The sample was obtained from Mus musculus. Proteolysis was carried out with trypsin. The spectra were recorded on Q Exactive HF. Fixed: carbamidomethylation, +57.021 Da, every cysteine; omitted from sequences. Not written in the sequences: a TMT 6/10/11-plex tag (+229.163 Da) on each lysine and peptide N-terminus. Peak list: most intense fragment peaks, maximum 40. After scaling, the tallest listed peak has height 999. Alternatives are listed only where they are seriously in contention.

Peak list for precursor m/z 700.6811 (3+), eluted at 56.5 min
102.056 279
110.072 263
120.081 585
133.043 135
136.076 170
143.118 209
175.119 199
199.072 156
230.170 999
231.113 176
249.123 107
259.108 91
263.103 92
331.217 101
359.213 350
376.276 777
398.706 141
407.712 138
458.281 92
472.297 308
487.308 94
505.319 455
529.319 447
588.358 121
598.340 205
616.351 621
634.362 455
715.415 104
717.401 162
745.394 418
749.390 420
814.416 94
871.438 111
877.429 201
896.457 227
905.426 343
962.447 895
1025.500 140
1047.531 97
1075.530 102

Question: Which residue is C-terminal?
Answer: It is lysine (K).

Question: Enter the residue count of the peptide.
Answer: 14 residues long.

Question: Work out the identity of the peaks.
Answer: y1 376.276, y2 505.319, y3 634.362, y4 749.390, y5 896.457, y6 1025.500, b1 359.213, b2 472.297, b3 529.319, b4 616.351, b5 745.394, b6 905.426, b7 962.447, b8 1075.530, y2-H2O 487.308, b4-H2O 598.340, a1 331.217, a4 588.358, a5 717.401, a6 877.429, a8 1047.531, internal FD 263.103, imm E 102.056, imm F 120.081, imm C(cam) 133.043, tag ion 230.170

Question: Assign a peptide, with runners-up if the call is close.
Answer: ELGSECGIEFDEEK
Chance of being right: 99%

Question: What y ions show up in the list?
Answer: y1, y2, y3, y4, y5 and y6.

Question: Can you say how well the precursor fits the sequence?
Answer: By calculation the m/z is 700.6784, which means an error of +3.8 ppm.

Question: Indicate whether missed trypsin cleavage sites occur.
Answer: None.